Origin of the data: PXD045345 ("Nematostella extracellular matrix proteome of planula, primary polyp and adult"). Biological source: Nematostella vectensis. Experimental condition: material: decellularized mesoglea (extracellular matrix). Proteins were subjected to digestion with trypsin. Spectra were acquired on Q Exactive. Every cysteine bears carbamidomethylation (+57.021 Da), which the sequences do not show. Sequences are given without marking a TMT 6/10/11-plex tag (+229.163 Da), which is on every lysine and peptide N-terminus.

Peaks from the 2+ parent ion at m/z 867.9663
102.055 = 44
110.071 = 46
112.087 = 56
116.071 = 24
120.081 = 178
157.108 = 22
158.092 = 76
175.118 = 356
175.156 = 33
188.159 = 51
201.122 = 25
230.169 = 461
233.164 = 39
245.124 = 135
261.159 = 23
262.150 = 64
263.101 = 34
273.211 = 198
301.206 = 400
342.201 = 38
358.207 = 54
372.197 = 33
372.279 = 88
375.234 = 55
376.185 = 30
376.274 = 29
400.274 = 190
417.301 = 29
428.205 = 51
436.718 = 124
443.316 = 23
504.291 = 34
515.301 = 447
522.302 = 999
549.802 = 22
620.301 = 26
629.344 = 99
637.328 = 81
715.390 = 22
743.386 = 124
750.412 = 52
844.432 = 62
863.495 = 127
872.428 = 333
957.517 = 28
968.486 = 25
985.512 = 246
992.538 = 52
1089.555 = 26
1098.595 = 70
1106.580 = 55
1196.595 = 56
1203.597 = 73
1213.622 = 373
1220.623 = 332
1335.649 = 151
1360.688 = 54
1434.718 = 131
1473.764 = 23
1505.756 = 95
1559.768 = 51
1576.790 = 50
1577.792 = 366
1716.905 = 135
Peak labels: {"522.30": "y4", "230.17": "whole tag", "515.30": "b3", "301.21": "b1", "1213.62": "b9", "175.12": "y1", "872.43": "b6", "1220.62": "y10", "985.51": "b7", "273.21": "a1", "400.27": "b2", "120.08": "imm. F", "1335.65": "y11", "245.12": "y2-NH3", "1434.72": "y12", "863.50": "y7", "743.39": "b5", "629.34": "b4", "372.28": "a2", "637.33": "y5", "158.09": "y1-NH3", "1203.60": "y10-NH3", "1098.60": "b8", "262.15": "y2", "844.43": "a6", "1196.60": "b9-NH3", "112.09": "imm. R-NH3", "375.23": "y3", "1106.58": "y9", "1360.69": "b10", "358.21": "y3-NH3", "750.41": "y6", "992.54": "y8", "102.06": "imm. E", "233.16": "int FL-CO", "342.20": "int LLD", "263.10": "int DF", "504.29": "y4-H2O", "376.19": "int LDF", "957.52": "a7", "1089.56": "y9-NH3", "620.30": "y5-NH3", "968.49": "b7-NH3", "201.12": "int LS", "261.16": "int FL", "1473.76": "b11", "157.11": "y1-H2O", "715.39": "a5"}
Sequence: AVDNNELLDFLSR
Conf.: 0.99
Precursor mass error: +1.7 ppm; Bonds covered: 12 of 12; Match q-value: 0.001; Protein: C2 domain-containing protein (NEMVEDRAFT_v1g91324, A7RS41); Organism: Nematostella vectensis; Peptide ends: one end was not made by the enzyme